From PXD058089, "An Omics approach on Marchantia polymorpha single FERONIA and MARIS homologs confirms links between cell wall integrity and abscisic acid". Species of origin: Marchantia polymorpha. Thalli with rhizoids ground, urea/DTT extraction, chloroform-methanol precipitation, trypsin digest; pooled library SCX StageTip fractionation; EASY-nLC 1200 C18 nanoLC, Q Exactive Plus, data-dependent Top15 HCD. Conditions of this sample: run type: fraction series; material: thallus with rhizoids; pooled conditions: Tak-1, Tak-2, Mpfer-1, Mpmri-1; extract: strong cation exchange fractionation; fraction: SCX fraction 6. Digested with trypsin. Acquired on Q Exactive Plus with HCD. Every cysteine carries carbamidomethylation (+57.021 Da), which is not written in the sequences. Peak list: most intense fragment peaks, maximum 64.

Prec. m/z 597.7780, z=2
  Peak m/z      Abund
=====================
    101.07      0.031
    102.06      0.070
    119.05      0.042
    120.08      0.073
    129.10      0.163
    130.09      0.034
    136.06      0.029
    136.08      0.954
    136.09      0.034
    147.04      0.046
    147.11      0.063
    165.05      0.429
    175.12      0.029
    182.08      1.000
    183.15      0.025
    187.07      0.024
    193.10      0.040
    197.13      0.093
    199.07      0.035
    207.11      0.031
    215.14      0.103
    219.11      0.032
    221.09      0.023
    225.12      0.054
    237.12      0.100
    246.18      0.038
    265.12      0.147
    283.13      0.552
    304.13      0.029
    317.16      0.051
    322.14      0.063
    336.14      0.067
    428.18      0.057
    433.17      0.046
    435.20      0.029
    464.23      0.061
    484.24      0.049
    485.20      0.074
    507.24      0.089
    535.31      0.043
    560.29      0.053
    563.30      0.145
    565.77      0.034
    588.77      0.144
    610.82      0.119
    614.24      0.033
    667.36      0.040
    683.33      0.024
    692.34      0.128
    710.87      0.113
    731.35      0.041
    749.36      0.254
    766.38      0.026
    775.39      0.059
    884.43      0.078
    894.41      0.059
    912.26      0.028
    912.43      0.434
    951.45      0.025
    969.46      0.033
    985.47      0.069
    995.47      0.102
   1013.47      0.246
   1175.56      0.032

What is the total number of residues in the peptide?
Residue count: 10.

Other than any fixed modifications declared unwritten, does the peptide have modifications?
None.

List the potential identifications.
KGMFVEGYTY
How sure: confident, 99%
Also possible: none in contention

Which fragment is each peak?
E immonium 102.06
F immonium 120.08
Y immonium 136.08
y1 182.08
internal EG 187.07
internal GY-CO 193.10
internal GY 221.09
y2-H2O 265.12
y2 283.13
internal GYT-H2O 304.13
b3 317.16
internal GYT 322.14
internal GMF 336.14
y3-H2O 428.18
internal GMFV 435.20
b4 464.23
y4-H2O 485.20
b9^2 507.24
a5 535.31
b5 563.30
p-H2O^2 588.77
y5-H2O 614.24
b6 692.34
b7-H2O 731.35
b7 749.36
a8 884.43
b8-H2O 894.41
b8 912.43
b9-H2O 995.47
b9 1013.47

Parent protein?
Fructose-bisphosphate aldolase (AXG93_4542s1060, A0A176W271), residues 389 to 398.

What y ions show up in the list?
y1 and y2.